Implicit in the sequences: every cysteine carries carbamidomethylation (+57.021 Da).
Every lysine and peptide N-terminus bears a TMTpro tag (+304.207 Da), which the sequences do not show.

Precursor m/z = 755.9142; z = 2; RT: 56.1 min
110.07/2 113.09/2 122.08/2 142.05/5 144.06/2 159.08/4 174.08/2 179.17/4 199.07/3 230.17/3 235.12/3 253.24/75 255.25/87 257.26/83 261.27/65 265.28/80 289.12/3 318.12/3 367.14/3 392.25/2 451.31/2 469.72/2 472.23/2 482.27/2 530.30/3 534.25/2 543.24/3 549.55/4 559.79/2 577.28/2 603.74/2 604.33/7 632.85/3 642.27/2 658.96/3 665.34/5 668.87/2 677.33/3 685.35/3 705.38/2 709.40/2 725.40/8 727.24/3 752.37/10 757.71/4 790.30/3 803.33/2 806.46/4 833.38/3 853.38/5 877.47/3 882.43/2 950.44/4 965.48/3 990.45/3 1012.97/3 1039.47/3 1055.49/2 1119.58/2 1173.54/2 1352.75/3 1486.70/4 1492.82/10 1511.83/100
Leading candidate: SPDTPEEK
Match confidence: very low
Fragment assignments:
110.07/2(unassigned) 113.09/2(unassigned) 122.08/2(unassigned) 142.05/5(unassigned) 144.06/2(unassigned) 159.08/4(unassigned) 174.08/2(unassigned) 179.17/4(unassigned) 199.07/3(unassigned) 230.17/3(unassigned) 235.12/3(unassigned) 253.24/75(unassigned) 255.25/87(unassigned) 257.26/83(unassigned) 261.27/65(unassigned) 265.28/80(unassigned) 289.12/3(unassigned) 318.12/3(unassigned) 367.14/3(unassigned) 392.25/2(b1+) 451.31/2(unassigned) 469.72/2(unassigned) 472.23/2(unassigned) 482.27/2(unassigned) 530.30/3(unassigned) 534.25/2(unassigned) 543.24/3(unassigned) 549.55/4(unassigned) 559.79/2(unassigned) 577.28/2(unassigned) 603.74/2(unassigned) 604.33/7(b3+) 632.85/3(unassigned) 642.27/2(unassigned) 658.96/3(unassigned) 665.34/5(unassigned) 668.87/2(unassigned) 677.33/3(unassigned) 685.35/3(unassigned) 705.38/2(b4+) 709.40/2(y3+) 725.40/8(unassigned) 727.24/3(unassigned) 752.37/10(unassigned) 757.71/4(unassigned) 790.30/3(unassigned) 803.33/2(unassigned) 806.46/4(y4+) 833.38/3(unassigned) 853.38/5(unassigned) 877.47/3(unassigned) 882.43/2(unassigned) 950.44/4(unassigned) 965.48/3(unassigned) 990.45/3(unassigned) 1012.97/3(unassigned) 1039.47/3(unassigned) 1055.49/2(unassigned) 1119.58/2(y7+) 1173.54/2(unassigned) 1352.75/3(unassigned) 1486.70/4(unassigned) 1492.82/10(unassigned) 1511.83/100(unassigned)

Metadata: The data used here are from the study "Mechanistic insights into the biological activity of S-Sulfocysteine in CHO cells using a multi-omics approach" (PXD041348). Species sampled: Cricetulus griseus. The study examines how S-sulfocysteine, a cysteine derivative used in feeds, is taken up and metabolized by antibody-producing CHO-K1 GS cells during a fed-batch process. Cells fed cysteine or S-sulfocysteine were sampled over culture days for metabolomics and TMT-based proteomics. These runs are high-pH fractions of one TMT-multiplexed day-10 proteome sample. Recorded for this sample: run type: fraction series; strain: CHO-K1 GS; material: cells; extract: tryptic peptides, high pH reversed-phase fraction; fraction: fraction 1. Proteins were digested with trypsin. Acquired on timsTOF Pro.